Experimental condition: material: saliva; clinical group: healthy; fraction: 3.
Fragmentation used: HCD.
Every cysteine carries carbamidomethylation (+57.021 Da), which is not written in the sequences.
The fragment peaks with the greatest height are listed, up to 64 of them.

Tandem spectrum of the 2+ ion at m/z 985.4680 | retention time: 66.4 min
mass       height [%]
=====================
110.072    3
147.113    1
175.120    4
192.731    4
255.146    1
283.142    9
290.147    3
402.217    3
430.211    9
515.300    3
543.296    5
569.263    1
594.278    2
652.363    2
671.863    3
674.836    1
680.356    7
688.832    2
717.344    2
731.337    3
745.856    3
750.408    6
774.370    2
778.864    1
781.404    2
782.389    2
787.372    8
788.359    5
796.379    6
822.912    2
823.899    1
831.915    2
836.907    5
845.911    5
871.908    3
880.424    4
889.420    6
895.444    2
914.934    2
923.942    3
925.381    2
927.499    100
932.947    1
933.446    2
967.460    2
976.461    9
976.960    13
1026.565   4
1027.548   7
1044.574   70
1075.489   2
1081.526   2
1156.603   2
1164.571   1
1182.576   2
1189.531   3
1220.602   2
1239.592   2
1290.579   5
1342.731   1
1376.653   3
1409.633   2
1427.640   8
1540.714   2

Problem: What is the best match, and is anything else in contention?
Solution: PGQFIHTNWTGHGGTVSSS [99%]

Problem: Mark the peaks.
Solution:
ion	m/z
imm H	110.072
a(3)	255.146
b(3)	283.142
a(4)	402.217
b(4)	430.211
a(5)	515.300
b(5)	543.296
y(7)	594.278
a(6)	652.363
b(6)	680.356
b(12) 2+	688.832
b(13) 2+	717.344
y(8)	731.337
b(14) 2+	745.856
b(7)	781.404
b(15)-H2O 2+	787.372
y(9)	788.359
b(15) 2+	796.379
b(16)-H2O 2+	836.907
b(16) 2+	845.911
b(17)-H2O 2+	880.424
b(8)	895.444
b(18)-H2O 2+	923.942
b(18) 2+	932.947
b(18) 2+ isotope	933.446
p-H2O 2+	976.461
p-NH3 2+	976.960
y(11)	1075.489
b(9)	1081.526
b(10)-H2O	1164.571
b(10)	1182.576
y(12)	1189.531
b(11)	1239.592
y(13)	1290.579
b(12)	1376.653
y(14)-H2O	1409.633
y(14)	1427.640
y(15)	1540.714

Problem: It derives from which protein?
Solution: 6-phosphogluconate dehydrogenase, decarboxylating (PGD, P52209), residues 461 to 479.

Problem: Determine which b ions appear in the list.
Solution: b3, b4, b5, b6, b7, b8, b9, b10, b11, b12, b13, b14, b15, b16 and b18.